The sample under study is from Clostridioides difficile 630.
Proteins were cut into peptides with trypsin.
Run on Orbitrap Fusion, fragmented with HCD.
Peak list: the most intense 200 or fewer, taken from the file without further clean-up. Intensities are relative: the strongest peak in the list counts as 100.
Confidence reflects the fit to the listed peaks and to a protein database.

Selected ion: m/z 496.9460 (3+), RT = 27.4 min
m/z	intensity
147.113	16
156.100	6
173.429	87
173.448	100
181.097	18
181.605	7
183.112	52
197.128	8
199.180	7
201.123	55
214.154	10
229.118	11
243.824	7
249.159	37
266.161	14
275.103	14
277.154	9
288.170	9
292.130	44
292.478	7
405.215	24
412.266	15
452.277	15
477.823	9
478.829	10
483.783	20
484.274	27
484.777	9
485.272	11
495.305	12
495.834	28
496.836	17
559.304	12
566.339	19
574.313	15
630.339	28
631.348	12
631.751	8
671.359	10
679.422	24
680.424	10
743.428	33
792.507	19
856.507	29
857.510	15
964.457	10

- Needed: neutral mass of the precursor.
  1487.816 Da, where the mass equals 3 times (m/z − 1.00728).

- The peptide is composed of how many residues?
  It contains 12 residues.

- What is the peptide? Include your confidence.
  #1 EVLYQILAM(ox)HKK, very strong, 99%

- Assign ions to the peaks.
  y1 +K at 147.11 | y3 +HK at 412.27 | y4 +M(ox) at 559.30 | y5 +A at 630.34 | y6 +L at 743.43 | y7 +I at 856.51 | y9^2 +YQ at 574.31 | b2 +EV at 229.12 | y4-CH4SO at 495.31 | y5-CH4SO at 566.34 | y6-CH4SO at 679.42 | y7-CH4SO at 792.51 | y8-NH3^2 at 484.27 | a2 at 201.12 | int. LYQ at 405.22 | y8-NH3^2 iso1 at 484.78 | y5 iso1 at 631.35 | y6-CH4SO iso1 at 680.42 | y7 iso1 at 857.51

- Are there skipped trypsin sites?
  It contains 1, located after K11.

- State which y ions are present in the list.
  y1, y3, y4, y5, y6, y7 and y9.

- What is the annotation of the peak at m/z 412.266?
  The signal at m/z 412.266 corresponds to y3, namely the last 3 residues (HKK), charge 1+.

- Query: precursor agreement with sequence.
  The deviation from the calculated m/z of 496.9463 is -0.6 ppm.